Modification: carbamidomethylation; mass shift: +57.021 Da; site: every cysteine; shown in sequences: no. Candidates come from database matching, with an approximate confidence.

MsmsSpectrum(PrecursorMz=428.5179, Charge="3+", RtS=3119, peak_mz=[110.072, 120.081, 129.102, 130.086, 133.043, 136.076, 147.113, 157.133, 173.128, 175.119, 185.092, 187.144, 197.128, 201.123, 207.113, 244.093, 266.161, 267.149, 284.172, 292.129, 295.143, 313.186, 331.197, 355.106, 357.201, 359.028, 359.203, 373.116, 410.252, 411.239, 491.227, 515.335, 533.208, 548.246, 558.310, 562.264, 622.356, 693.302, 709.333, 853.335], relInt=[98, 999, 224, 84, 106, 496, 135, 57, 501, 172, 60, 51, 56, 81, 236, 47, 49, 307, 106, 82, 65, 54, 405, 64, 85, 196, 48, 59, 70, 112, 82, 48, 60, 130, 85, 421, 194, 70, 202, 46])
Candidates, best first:
* SLETCMYDHK [99%]
Error: -0.3 ppm | Matched intensity: 43% | Backbone bonds with an ion: 6 of 9 | Protein match: Cytoplasmic dynein 1 heavy chain 1 (Dync1h1, Q9JHU4) | Position in protein: 861-870 | Organism: Mus musculus | Precursor neutral mass: 1282.532 Da | Order not fixed by the main ion series: S1-L2, E3-T4, Y7-D8
Assignments:
y1	147.113
y2	284.172
y4	562.264
y5	693.302
y6	853.335
b2	201.123
y1-H2O	129.102
y1-NH3	130.086
y2-H2O	266.161
y2-NH3	267.149
y8-H2O 2+	533.208
a2	173.128
imm(H)	110.072
imm(C(cam))	133.043
imm(Y)	136.076

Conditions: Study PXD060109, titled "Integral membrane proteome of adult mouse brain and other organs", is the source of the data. Derived from Mus musculus. The digestion used trypsin.